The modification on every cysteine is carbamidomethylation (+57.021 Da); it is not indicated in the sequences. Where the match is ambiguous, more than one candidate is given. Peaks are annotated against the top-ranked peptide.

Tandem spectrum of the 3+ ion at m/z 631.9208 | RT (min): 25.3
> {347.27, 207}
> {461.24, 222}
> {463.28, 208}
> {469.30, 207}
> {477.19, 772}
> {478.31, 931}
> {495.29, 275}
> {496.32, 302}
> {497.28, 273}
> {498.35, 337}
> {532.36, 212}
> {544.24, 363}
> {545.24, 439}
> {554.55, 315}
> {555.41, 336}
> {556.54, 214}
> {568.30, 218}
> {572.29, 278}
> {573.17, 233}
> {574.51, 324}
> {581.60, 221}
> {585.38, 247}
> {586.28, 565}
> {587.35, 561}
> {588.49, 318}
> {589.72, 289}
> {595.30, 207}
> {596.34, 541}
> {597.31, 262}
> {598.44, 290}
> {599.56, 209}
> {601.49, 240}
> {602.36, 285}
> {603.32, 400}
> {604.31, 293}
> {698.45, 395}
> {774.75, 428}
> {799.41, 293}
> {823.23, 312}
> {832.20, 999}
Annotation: 498.35 is y3; 698.45 is y5; 799.41 is y6; 586.28 is y9^2; 774.75 is y12^2; 832.20 is y13^2; 347.27 is b3
Proposed sequence: ACDYGRENETAEYCR 90%
Modified residues: only the fixed ones
Theoretical neutral mass: 1892.7418 Da
Error: -0.6 ppm
Intensity explained: 23%
Backbone bonds with an ion: 6 of 14
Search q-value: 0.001
Stretches of unproven order: A1-C2, Y4-R6, E7-E9, A11-E12, Y13-R15

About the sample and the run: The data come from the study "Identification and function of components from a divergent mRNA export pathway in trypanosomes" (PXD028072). The sample analysed here came from Trypanosoma cruzi Dm28c. Sample details: strain: Dm28c; genotype: wild type. The proteins had been digested by trypsin. Data were collected on LTQ Orbitrap XL ETD. Fragment m/z values are accurate only to about 0.5.